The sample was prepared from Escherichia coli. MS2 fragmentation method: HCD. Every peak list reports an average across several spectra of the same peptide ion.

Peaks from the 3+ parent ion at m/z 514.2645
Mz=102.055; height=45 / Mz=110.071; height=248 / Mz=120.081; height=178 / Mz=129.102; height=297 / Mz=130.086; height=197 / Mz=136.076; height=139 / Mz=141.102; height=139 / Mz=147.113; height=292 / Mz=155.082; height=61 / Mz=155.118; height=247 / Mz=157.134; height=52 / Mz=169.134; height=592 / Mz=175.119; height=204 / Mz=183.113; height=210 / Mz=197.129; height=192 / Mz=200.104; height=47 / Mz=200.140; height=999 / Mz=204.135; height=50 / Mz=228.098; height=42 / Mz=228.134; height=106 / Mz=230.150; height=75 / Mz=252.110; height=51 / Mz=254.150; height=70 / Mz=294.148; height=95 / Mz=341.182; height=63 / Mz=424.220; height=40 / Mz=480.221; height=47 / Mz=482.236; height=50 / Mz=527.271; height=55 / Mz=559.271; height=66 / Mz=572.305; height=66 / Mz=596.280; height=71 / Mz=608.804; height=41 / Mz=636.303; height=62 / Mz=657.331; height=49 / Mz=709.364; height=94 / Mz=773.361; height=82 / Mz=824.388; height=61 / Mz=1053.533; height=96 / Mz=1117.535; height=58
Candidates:
* NIPVGSTVHNVEM(ox)K (0.99)
Mods: oxidation on M13
Molecular formula: C65H109N19O22S
Matched intensity: 72%
From protein: Large ribosomal subunit protein uL2 (rplB, P60422)
Position in protein: 134-147
Residues whose order the peaks leave open: N1-I2, G5-V8, N10-E12
Annotation: 200.14 -> a2; 169.13 -> int(PV-CO); 129.10 -> y1-H2O; 147.11 -> y1; 110.07 -> immonium H; 130.09 -> y1-NH3; 197.13 -> int(PV); 228.13 -> b2; 1053.53 -> y10-CH4SO; 294.15 -> y2; 709.36 -> y6-CH4SO; 773.36 -> y6; 230.15 -> y2-CH4SO; 254.15 -> int(PVG); 559.27 -> y10++; 572.31 -> y5-CH4SO; 341.18 -> int(PVGS); 636.30 -> y5; 1117.54 -> y10; 527.27 -> y10-CH4SO++; 252.11 -> int(HN); 657.33 -> y12++; 480.22 -> int(HNVE); 102.06 -> immonium E; 608.80 -> y11++